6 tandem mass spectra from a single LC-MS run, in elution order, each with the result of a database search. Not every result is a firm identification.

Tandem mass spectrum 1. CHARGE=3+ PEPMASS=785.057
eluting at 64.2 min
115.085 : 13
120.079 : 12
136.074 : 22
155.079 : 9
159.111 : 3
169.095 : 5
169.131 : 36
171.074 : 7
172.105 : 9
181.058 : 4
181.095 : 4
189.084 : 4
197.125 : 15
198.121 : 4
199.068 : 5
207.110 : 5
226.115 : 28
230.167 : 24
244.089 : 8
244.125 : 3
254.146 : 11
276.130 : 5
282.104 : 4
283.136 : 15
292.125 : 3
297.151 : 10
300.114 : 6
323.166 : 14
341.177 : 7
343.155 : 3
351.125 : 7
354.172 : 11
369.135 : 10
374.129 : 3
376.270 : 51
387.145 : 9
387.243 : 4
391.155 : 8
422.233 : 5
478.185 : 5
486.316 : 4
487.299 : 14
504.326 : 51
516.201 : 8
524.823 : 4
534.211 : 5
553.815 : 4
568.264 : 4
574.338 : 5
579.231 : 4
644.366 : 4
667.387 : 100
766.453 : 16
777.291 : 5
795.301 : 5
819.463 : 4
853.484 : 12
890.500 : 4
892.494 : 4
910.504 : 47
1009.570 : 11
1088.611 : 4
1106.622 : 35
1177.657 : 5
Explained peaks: {"y1 +K[TMT6plex]": 376.270, "y2 +Q": 504.326, "y3 +Y": 667.387, "y4 +V": 766.453, "y5 +S": 853.484, "y6 +G": 910.504, "y7 +V": 1009.570, "y8 +P": 1106.622, "y8++": 553.815, "y9 +A": 1177.657, "b7": 795.301, "y2-H2O": 486.316, "y2-NH3": 487.299, "y6-H2O": 892.494, "y8-H2O": 1088.611, "b2-H2O": 199.068, "b3-H2O": 300.114, "b4-H2O": 387.145, "b5-H2O": 534.211, "b7-H2O": 777.291, "a2": 189.084, "GP internal": 155.079, "AP internal": 169.095, "PV-CO internal": 169.131, "PV internal": 197.125, "PQ-CO internal": 198.121, "PQ internal": 226.115, "QD internal": 244.089, "VGS internal": 244.125, "VGP internal": 254.146, "FQ internal": 276.130, "GPQ internal": 283.136, "YQ internal": 292.125, "PQA internal": 297.151, "PVGS internal": 341.177, "QDV internal": 343.155, "GPQA internal": 354.172, "FQD internal": 391.155, "SFQD internal": 478.185, "imm(F)": 120.079, "imm(Y)": 136.074, "cleaved tag": 230.167}
Peptide: ESTSFQDVGPQAPVGSVYQK[TMT6plex] (prob. 0.99)
Intensity explained: 83%
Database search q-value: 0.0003
Taxon: Mus musculus

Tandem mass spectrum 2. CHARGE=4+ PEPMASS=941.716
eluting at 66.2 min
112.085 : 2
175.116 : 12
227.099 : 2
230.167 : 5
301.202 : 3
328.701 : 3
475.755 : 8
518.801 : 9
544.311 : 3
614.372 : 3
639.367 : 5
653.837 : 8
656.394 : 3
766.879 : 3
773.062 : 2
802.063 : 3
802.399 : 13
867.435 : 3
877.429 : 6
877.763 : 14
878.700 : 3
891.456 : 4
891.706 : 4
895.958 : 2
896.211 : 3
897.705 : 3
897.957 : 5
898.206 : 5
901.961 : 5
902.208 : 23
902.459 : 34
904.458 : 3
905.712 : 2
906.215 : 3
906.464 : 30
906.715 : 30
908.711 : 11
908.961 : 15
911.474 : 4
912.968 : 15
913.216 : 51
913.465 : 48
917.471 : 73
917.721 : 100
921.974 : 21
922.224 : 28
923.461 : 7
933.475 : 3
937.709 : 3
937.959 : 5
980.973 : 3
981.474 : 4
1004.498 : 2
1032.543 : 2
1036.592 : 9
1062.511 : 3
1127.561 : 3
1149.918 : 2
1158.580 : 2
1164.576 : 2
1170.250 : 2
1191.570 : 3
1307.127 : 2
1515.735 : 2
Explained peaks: -
Peptide: not identified

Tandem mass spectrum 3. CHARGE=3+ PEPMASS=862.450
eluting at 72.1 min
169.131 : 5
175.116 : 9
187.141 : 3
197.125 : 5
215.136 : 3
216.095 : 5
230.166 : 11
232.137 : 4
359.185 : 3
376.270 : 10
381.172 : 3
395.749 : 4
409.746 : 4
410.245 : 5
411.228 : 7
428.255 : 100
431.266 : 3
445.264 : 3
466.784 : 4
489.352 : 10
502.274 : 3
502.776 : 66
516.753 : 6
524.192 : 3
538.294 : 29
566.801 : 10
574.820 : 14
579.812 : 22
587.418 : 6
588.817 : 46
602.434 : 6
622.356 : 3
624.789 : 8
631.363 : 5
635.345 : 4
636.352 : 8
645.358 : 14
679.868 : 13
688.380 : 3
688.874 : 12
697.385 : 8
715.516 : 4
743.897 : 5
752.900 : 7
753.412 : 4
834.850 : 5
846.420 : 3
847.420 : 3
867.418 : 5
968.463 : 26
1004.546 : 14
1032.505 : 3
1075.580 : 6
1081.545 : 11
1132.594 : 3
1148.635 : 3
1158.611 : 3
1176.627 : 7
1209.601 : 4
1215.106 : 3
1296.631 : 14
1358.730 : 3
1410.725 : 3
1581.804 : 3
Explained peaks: {"y1 +R": 175.116, "y2 +G": 232.137, "y4 +PV": 428.255, "y8": 867.418, "y9 +T": 968.463, "y10 +I": 1081.545, "y11 +Q": 1209.601, "y12 +S": 1296.631, "y15 +ATL": 1581.804, "b1 +[TMT6plex]-K[TMT6plex]": 587.418, "b3++ +AC[Carbamidomethyl]": 409.746, "b4++ +A": 445.264, "b5 +D": 1004.546, "b5++": 502.776, "b6 +A": 1075.580, "b6++": 538.294, "b7 +T": 1176.627, "b7++": 588.817, "b8++ +L": 645.358, "b9++ +S": 688.874, "b10++ +Q": 752.900, "y4-H2O": 410.245, "y4-NH3": 411.228, "b7-H2O": 1158.611, "b7-H2O++": 579.812, "b8-H2O++": 636.352, "b9-H2O": 1358.730, "b9-H2O++": 679.868, "b10-H2O++": 743.897, "a7": 1148.635, "PV-CO internal": 169.131, "TL-CO internal": 187.141, "PV internal": 197.125, "TL internal": 215.136, "SQ internal": 216.095, "cleaved tag": 230.166}
Peptide: [TMT6plex]-K[TMT6plex]AC[Carbamidomethyl]ADATLSQITN[Ammonia-loss]NIDPVGR (prob. 0.35) / [TMT6plex]-K[TMT6plex]AC[Carbamidomethyl]ADATLSQITNN[Ammonia-loss]IDPVGR (prob. 0.35) / something else (prob. 0.30)
Same sequence; the site is what is uncertain.

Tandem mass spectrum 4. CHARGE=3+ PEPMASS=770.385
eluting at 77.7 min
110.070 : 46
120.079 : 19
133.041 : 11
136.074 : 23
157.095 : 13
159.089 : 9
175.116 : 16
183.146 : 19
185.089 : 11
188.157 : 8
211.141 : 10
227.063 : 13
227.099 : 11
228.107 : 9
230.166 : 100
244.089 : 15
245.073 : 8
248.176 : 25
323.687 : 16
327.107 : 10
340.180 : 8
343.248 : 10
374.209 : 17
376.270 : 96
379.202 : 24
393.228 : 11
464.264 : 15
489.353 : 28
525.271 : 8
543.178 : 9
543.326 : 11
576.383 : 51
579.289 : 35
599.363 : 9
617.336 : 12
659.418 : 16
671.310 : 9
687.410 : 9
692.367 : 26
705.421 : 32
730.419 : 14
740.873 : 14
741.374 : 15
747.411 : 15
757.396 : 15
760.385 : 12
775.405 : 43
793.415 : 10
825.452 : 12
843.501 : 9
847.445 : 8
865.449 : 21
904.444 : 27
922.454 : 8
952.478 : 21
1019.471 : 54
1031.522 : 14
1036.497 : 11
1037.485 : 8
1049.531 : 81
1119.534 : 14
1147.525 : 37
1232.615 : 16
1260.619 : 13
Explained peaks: -
Peptide: unassigned

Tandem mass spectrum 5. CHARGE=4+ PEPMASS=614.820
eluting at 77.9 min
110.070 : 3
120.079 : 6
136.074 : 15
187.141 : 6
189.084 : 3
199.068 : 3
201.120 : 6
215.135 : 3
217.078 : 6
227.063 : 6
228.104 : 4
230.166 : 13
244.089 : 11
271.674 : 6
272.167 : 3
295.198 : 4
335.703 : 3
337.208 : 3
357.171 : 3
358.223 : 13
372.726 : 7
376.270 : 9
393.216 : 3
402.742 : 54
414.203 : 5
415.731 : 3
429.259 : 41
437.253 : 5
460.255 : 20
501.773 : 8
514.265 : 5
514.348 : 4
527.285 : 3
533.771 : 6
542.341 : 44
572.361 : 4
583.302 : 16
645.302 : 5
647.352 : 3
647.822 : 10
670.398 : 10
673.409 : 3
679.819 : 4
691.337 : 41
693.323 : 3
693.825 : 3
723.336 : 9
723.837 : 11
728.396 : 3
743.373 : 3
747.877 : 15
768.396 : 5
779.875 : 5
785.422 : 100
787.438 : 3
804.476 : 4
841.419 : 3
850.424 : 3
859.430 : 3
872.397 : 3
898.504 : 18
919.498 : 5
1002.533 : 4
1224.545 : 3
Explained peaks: {"y1 +K[TMT6plex]": 376.270, "y3++ +GR": 295.198, "y5 +NT": 804.476, "y5++": 402.742, "y6 +N[Deamidated]": 919.498, "y6++": 460.255, "y7++ +M[Oxidation]": 533.771, "y9++ +EY": 679.819, "y10++ +S": 723.336, "y11++ +L": 779.875, "b1 +[TMT6plex]-Q": 358.223, "b2 +A": 429.259, "b3 +L": 542.341, "b4 +Q": 670.398, "b5 +D": 785.422, "b6 +L": 898.504, "y3-NH3": 572.361, "y4-NH3": 673.409, "y4-NH3++": 337.208, "y7-CH4SO": 1002.533, "y7-CH4SO++": 501.773, "y9-CH4SO++": 647.822, "y10-CH4SO++": 691.337, "y11-CH4SO++": 747.877, "b5-NH3": 768.396, "a3": 514.348, "SE-CO internal": 189.084, "SE-H2O internal": 199.068, "LS internal": 201.120, "SE internal": 217.078, "QD internal": 244.089, "LQD internal": 357.171, "imm(Y)": 136.074, "cleaved tag": 230.166, "y10++ 13C": 723.837}
Peptide: [TMT6plex]-QALQDLLSEYM[Oxidation]N[Deamidated]NTGRK[TMT6plex] (prob. 0.99)
Intensity explained: 81%
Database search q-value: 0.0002
Taxon: Mus musculus

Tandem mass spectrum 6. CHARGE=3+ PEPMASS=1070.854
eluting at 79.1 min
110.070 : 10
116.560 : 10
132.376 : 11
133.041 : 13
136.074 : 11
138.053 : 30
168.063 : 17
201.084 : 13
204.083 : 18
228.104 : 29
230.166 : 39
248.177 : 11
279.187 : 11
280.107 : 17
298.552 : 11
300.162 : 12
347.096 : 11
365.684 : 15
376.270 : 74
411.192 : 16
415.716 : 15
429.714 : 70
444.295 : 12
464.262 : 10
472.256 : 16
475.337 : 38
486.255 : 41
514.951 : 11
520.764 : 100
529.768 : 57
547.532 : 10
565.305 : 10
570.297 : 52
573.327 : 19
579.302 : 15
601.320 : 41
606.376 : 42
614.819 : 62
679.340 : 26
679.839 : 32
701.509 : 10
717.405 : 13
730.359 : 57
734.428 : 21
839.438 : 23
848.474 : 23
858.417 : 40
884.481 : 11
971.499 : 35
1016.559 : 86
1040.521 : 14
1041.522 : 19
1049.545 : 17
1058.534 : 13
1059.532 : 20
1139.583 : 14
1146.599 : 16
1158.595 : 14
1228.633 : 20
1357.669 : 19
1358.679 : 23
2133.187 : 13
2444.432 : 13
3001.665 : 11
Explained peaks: {"y1 +K[TMT6plex]": 376.270, "y2 +V": 475.337, "y3 +M": 606.376, "y4 +Q": 734.428, "y5 +N": 848.474, "y7 +PA": 1016.559, "b2 +[TMT6plex]-AY": 464.262, "b3 +H": 601.320, "b4 +E": 730.359, "b4++": 365.684, "b5 +Q": 858.417, "b5++": 429.714, "b6 +L": 971.499, "b6++": 486.255, "b7 +S": 1058.534, "b7++": 529.768, "b8++ +V": 579.302, "b9 +A": 1228.633, "b9++": 614.819, "b10 +E": 1357.669, "b10++": 679.340, "y4-NH3": 717.405, "b7-H2O": 1040.521, "b7-H2O++": 520.764, "b8-H2O": 1139.583, "b8-H2O++": 570.297, "a3": 573.327, "AE internal": 201.084, "N[Deamidated]AC[Carbamidomethyl] internal": 347.096, "PANQ internal": 411.192, "imm(H)": 110.070, "imm(C(cam))": 133.041, "imm(Y)": 136.074, "cleaved tag": 230.166, "b10++ 13C": 679.839, "b7-H2O 13C": 1041.522, "b7 13C": 1059.532, "b10 13C": 1358.679}
Peptide: [TMT6plex]-AYHEQLSVAEITN[Deamidated]AC[Carbamidomethyl]FEPANQMVK[TMT6plex] selected as M+1 (prob. 0.90)
Intensity explained: 76%

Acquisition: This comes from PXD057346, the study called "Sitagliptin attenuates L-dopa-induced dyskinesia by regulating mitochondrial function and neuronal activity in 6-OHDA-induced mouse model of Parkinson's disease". Material from Mus musculus was analysed. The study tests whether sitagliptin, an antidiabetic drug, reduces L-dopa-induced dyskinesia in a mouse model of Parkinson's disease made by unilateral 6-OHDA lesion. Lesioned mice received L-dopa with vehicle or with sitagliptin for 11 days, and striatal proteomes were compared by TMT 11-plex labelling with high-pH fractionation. Experimental condition: run type: fraction series; material: striatum; mixed conditions: vehicle + L-dopa and sitagliptin + L-dopa; fraction: fraction 09. Enzymatic digestion was performed using trypsin. Mass spectrometer Orbitrap Exploris 240, fragmentation HCD.